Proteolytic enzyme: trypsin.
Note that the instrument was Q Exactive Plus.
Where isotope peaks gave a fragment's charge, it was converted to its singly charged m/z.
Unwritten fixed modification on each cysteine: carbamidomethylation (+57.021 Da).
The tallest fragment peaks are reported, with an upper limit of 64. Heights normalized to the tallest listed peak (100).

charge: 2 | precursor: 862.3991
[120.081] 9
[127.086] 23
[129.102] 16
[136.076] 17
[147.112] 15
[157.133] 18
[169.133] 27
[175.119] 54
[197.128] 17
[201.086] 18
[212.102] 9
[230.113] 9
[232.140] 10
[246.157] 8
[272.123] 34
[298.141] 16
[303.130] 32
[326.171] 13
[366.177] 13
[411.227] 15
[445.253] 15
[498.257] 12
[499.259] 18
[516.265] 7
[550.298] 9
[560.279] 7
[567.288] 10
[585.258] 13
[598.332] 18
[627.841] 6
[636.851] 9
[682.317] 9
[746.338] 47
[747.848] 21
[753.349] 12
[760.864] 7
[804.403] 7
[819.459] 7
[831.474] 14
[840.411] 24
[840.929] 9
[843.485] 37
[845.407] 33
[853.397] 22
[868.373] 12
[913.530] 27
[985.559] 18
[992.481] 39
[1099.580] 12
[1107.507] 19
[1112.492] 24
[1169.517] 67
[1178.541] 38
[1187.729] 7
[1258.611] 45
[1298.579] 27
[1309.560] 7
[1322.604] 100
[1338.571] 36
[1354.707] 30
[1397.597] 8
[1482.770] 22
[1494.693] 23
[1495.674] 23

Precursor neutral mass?
M = (m/z − 1.00728) × 2 = 1722.784 Da.

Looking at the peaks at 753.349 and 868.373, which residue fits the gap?
Observed difference: 115.024. Matching residue: aspartate (D). Residue mass: 115.027.

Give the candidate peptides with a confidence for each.
#1 QTPVEGPFDADAYASR, 0.98

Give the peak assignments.
- 1169.517: y11
- 175.119: y1
- 1298.579: y12
- 1112.492: y10
- 1494.693: y14
- 853.397: prec-H2O²⁺
- 747.848: y14²⁺
- 136.076: Y immonium
- 326.171: int(PVE)
- 585.258: y11²⁺
- 753.349: y7
- 868.373: y8
- 567.288: y5
- 120.081: F immonium
- 230.113: b2
- 212.102: b2-H2O
- 682.317: y6

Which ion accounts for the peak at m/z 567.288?
m/z 567.288 represents y5, namely the last 5 residues (AYASR), charge 1+.

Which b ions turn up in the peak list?
b2.

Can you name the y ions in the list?
y1, y5, y6, y7, y8, y10, y11, y12 and y14.

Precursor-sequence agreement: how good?
The calculated m/z comes out at 862.3997, for an error of -0.7 ppm.